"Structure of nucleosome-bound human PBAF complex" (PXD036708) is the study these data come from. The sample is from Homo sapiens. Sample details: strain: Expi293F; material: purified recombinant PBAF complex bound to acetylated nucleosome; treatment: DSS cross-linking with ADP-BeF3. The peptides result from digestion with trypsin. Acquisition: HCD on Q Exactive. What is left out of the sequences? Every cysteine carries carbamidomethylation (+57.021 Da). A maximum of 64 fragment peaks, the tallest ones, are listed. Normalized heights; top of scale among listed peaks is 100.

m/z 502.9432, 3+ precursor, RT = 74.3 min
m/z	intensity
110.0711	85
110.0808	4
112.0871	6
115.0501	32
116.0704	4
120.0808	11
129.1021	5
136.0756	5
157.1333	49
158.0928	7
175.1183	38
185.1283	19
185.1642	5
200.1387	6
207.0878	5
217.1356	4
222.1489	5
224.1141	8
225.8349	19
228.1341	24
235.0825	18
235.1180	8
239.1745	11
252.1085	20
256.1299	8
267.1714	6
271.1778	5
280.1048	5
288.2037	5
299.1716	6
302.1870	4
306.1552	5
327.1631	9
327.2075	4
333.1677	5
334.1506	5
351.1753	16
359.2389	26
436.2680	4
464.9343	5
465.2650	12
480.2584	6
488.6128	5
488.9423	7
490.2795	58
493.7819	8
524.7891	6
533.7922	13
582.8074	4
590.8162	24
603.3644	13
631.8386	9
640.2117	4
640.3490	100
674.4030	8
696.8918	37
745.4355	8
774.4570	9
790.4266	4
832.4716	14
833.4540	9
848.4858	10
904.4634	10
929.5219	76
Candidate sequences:
  (carb)-AIVNHPSAALMALR (fairly high)
Precursor mass error: -3.9 ppm
Share of listed intensity explained: 78%
Cleavages seen: 13 of 13
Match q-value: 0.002
Protein: AT-rich interactive domain-containing protein 2 (ARID2, Q68CP9)
Location: 1732-1745
Organism: Homo sapiens
Stretches of unproven order: none
Peak identities: 110.0711 -> imm H, 112.0871 -> imm R-NH3, 115.0501 -> b(1), 157.1333 -> int AL-CO, 158.0928 -> y(1)-NH3, 175.1183 -> y(1), 185.1283 -> int AL, 200.1387 -> a(2), 224.1141 -> int NH-CO, 228.1341 -> b(2), 235.1180 -> int HP, 252.1085 -> int NH, 256.1299 -> int PSA, 271.1778 -> y(2)-NH3, 288.2037 -> y(2), 302.1870 -> y(5)++, 351.1753 -> int VNH, 359.2389 -> y(3), 465.2650 -> y(9)++, 490.2795 -> y(4), 524.7891 -> y(10)-H2O++, 533.7922 -> y(10)++, 590.8162 -> y(11)++, 603.3644 -> y(5), 631.8386 -> y(12)-NH3++, 640.3490 -> y(12)++, 674.4030 -> y(6), 696.8918 -> y(13)++, 745.4355 -> y(7), 832.4716 -> y(8), 904.4634 -> b(9), 929.5219 -> y(9)